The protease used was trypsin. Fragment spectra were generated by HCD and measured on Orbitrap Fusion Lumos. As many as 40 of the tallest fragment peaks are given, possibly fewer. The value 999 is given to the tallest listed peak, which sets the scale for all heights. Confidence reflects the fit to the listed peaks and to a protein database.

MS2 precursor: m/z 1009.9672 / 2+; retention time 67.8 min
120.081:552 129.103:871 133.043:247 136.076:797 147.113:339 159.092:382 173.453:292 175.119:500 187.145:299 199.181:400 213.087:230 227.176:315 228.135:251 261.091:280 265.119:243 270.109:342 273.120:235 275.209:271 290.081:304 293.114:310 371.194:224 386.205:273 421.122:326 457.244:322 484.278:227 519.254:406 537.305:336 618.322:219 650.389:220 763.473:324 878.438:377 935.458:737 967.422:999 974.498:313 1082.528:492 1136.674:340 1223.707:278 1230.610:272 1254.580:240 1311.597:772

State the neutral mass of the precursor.
The neutral mass is 2017.920 Da, from (m/z − 1.00728) × 2.

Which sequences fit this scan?
MEC[Carbamidomethyl]EMDSPYILLFDKK (confidence 99%)

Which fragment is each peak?
120.081 (immonium F), 129.103 (y1-H2O), 133.043 (immonium C(cam)), 136.076 (immonium Y), 147.113 (y1), 261.091 (b2), 275.209 (y2), 421.122 (b3), 537.305 (y4), 650.389 (y5), 763.473 (y6), 1136.674 (y9), 1223.707 (y10)

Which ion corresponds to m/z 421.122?
m/z 421.122 corresponds to b3, i.e. the first 3 residues (MEC), charge 1+.

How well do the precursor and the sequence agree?
0.0 ppm, based on a calculated m/z of 1009.9672.

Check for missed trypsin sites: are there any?
missed=1; after K15.